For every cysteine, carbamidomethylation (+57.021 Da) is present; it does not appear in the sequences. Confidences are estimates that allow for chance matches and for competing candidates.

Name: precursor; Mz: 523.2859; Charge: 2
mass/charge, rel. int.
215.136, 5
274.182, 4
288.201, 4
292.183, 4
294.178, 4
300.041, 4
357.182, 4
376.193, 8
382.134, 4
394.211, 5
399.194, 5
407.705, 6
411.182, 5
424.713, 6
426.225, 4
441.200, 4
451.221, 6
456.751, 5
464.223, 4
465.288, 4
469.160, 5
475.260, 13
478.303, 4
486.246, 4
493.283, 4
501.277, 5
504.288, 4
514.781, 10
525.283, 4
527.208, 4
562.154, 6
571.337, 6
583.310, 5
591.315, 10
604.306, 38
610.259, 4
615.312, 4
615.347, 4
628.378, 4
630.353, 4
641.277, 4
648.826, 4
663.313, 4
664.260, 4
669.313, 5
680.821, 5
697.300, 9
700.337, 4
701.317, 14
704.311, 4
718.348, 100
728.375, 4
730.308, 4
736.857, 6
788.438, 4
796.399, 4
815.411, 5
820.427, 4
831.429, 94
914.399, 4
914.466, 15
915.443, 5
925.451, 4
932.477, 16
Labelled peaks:
274.182,y2 +VR
475.260,y4 +NS
604.306,y5 +E
718.348,y6 +N
831.429,y7 +L
932.477,y8 +T
215.136,b2 +LT
700.337,y6-H2O
701.317,y6-NH3
407.705,y7-NH3^2+
914.466,y8-H2O
915.443,y8-NH3
Best candidate: LTLNENSVR
Certainty: 99%
Mods: none
Elemental formula: C43H76N14O16
Calculated mass: 1044.5564 Da
Mass error: +0.8 ppm
Intensity explained: 56%
Source protein: Outer membrane protein OmpA (SAMN05444388_103241, A0A1M5KWV7)
Position in protein: 106-114
Organism: Flavobacterium johnsoniae
Neutral mass: 1044.557 Da
Cleavage: one end was not made by the enzyme

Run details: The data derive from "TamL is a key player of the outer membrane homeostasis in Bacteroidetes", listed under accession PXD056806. The sample is from Flavobacterium johnsoniae. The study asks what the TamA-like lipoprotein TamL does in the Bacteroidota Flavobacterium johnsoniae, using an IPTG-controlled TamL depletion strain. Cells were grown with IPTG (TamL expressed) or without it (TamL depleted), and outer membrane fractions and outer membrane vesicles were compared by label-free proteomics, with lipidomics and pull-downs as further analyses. Sample conditions: medium: CYE medium. Peptides were produced with trypsin as the protease. Instrument | timsTOF Pro.